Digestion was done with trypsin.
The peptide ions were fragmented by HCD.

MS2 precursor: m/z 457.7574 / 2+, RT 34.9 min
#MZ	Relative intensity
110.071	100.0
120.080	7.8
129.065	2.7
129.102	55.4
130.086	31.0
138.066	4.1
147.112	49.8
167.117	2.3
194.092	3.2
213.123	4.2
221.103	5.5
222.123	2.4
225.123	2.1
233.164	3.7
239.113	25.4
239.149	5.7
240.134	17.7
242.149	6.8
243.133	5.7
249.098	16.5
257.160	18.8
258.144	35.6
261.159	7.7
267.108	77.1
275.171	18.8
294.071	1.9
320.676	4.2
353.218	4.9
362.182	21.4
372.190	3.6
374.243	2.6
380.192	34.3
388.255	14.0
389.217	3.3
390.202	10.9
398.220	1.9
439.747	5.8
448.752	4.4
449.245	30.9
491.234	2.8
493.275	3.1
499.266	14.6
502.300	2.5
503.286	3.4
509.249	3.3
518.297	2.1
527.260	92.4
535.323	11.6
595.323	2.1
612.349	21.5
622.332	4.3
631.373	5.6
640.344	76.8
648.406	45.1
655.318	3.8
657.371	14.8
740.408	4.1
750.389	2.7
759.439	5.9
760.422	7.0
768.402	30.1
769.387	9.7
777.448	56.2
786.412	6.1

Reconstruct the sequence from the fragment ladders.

Converting the precursor at m/z 457.7574 (2+) to neutral mass gives 913.500 Da.

Reading from the C-terminal end, the y series starts at water plus a proton (19.018):
y1 147.112: +128.094 = K
y2 275.171: +128.059 = Q
y3 388.255: +113.084 = L/I
y4 535.323: +147.068 = F
y5 648.406: +113.083 = L/I
y6 777.448: +129.042 = E
Intact peptide (MH+) less the final y ion: 137.06 = H

Here is the b series, read from the N-terminus and starting from a proton (1.007):
b2 267.108: +266.101 = a gap that fits E + H (order open)
b3 380.192: +113.084 = L/I
b4 527.260: +147.068 = F
b5 640.344: +113.084 = L/I
b6 768.402: +128.058 = Q
MH+ less water exceeds the last b ion by 128.09, corresponding to K

Calculated mass 913.502 Da; matched peptide HELFLQK. The masses do not tell L from I, so that choice is not read from the ladders.

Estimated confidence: firm, 99%
Fragment matches:
y(1)+ 147.112
y(2)+ 275.171
y(3)+ 388.255
y(4)+ 535.323
y(5)+ 648.406
y(6)+ 777.448
b(2)+ 267.108
b(3)+ 380.192
b(4)+ 527.260
b(5)+ 640.344
b(5)++ 320.676
b(6)+ 768.402
y(1)-H2O+ 129.102
y(1)-NH3+ 130.086
y(2)-H2O+ 257.160
y(2)-NH3+ 258.144
y(4)-NH3+ 518.297
y(6)-H2O+ 759.439
y(6)-NH3+ 760.422
b(2)-H2O+ 249.098
b(3)-H2O+ 362.182
b(4)-H2O+ 509.249
b(5)-H2O+ 622.332
b(6)-H2O+ 750.389
a(2)+ 239.113
a(4)+ 499.266
a(5)+ 612.349
a(6)+ 740.408
p-H2O++ 448.752
p-NH3++ 449.245
int EL-H2O 225.123
int LF-CO 233.164
int LQ 242.149
int EL 243.133
int LF 261.159
int ELF-H2O 372.190
int LFL 374.243
int FLQ 389.217
int ELF 390.202
int LFLQ 502.300
int ELFL 503.286
H immonium 110.071
F immonium 120.080